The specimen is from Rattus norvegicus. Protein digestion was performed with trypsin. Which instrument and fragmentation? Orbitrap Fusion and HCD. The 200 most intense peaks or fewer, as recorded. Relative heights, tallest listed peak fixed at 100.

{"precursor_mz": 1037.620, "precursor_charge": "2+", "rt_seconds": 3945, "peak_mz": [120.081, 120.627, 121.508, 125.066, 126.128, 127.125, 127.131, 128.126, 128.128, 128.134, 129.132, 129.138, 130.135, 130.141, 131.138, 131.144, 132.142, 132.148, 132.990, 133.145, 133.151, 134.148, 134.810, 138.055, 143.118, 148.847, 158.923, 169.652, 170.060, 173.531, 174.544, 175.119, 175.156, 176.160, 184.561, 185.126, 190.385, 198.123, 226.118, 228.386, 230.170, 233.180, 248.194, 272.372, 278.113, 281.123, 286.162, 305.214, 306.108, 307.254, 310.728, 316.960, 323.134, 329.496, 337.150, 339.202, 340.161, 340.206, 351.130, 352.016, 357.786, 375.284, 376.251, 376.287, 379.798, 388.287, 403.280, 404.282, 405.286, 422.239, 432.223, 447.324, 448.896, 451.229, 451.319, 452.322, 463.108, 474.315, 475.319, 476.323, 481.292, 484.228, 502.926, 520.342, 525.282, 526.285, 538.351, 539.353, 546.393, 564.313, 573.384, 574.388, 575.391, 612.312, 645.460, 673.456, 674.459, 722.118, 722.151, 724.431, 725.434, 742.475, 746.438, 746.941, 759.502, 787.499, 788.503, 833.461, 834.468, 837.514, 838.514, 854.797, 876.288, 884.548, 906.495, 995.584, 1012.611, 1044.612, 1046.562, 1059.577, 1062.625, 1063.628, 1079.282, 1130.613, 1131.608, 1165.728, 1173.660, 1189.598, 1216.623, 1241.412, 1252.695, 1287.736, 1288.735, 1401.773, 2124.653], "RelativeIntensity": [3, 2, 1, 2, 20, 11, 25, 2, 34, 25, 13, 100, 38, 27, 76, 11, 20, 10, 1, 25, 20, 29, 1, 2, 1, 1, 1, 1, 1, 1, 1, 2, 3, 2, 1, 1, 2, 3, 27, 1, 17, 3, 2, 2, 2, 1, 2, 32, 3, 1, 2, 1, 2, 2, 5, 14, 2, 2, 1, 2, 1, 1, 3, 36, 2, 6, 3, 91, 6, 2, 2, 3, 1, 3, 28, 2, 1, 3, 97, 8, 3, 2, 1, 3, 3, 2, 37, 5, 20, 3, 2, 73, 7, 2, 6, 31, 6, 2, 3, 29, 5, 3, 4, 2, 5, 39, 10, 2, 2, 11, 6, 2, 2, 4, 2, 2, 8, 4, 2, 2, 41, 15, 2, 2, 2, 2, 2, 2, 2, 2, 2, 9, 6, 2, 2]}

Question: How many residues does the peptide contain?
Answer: 13 amino acid residues.

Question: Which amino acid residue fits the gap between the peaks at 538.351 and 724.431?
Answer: The separation is 186.080, consistent with tryptophan (W) at residue mass 186.079.

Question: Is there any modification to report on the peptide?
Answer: Yes, the following: a TMTpro tag on the N-terminus and a TMTpro tag on K13.

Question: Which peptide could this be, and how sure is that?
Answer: [+304.2071]-VAVVNPQPQLWSK[+304.2071] - 99%

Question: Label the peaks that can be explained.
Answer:
mz,ion
126.128,reporter
127.125,reporter
127.131,reporter
128.126,reporter
128.128,reporter
128.134,reporter
129.132,reporter
129.138,reporter
130.135,reporter
130.141,reporter
131.138,reporter
131.144,reporter
132.142,reporter
132.148,reporter
133.145,reporter
133.151,reporter
134.148,reporter
198.123,internal-PQ-CO
226.118,internal-PQ
305.214,intact tag
339.202,internal-PQL
340.161,internal-NPQ
340.206,internal-PQL+i
376.287,a1
404.282,b1
405.286,b1+i
447.324,a2
451.229,internal-PQPQ
451.319,y1
452.322,y1+i
475.319,b2
476.323,b2+i
520.342,y2-H2O
525.282,internal-PQLW
526.285,internal-PQLW+i
538.351,y2
539.353,y2+i
546.393,a3
564.313,internal-PQPQL
574.388,b3
575.391,b3+i
612.312,internal-PQLWS
645.460,a4
673.456,b4
674.459,b4+i
724.431,y3
725.434,y3+i
759.502,a5
787.499,b5
788.503,b5+i
837.514,y4
838.514,y4+i
884.548,b6
995.584,b7-NH3
1012.611,b7
1044.612,y6-H2O
1062.625,y6
1063.628,y6+i
1173.660,y7-NH3
1287.736,y8
1288.735,y8+i
1401.773,y9

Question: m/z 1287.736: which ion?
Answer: m/z 1287.736 is labelled y8, which refers to the last 8 residues (PQPQLWSK), charge 1+.

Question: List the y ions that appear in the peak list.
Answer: y1, y2, y3, y4, y6, y8 and y9.